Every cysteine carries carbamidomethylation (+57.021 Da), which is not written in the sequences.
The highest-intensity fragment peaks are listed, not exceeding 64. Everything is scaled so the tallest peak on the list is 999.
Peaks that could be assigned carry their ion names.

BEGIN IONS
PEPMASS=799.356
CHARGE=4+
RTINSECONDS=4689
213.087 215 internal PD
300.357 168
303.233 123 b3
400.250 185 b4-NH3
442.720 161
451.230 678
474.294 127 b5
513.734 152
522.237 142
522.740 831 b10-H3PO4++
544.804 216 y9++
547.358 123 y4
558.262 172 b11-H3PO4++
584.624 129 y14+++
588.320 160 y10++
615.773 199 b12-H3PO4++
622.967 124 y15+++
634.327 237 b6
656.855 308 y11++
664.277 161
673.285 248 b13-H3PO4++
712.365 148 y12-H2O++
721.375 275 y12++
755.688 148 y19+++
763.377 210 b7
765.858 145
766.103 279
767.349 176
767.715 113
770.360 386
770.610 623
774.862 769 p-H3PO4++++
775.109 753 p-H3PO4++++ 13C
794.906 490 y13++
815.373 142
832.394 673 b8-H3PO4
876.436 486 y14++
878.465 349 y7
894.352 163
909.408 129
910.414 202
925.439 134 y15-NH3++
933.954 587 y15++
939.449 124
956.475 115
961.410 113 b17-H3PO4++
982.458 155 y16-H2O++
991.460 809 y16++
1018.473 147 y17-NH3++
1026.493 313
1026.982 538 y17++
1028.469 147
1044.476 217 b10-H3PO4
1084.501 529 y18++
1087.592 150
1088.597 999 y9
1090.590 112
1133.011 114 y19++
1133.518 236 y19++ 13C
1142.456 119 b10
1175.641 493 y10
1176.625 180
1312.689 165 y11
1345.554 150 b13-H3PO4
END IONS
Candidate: K[Label:2H(4)]GLNGCES[Phospho]PDADDYFEHSPLSEDR[Label:13C(6)]FSK[Label:2H(4)] - very strong, 99%
Mods: a SILAC label on K1, phosphorylation on S8, a heavy SILAC label on R24 and a SILAC label on K27
Formula: C126[13C]6H187[2H]8N36O52PS
Monoisotopic mass: 3193.3883 Da
Explained intensity: 73%
Backbone bonds with an ion: 17 of 26
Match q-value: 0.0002
Measured neutral mass: 3193.395 Da

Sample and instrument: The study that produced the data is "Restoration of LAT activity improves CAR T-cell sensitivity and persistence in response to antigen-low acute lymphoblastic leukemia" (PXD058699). The origin of the sample is Homo sapiens. Experimental condition: strain: Jurkat (CD22BBz CAR clone) co-incubated with NALM6; material: cells; time: 15 min co-incubation; extract: phosphopeptides (TiO2 and Fe-NTA enrichment); fraction: high pH fraction 6. Protease for the digest: trypsin. Instrument: Q Exactive HF-X; fragmentation: HCD.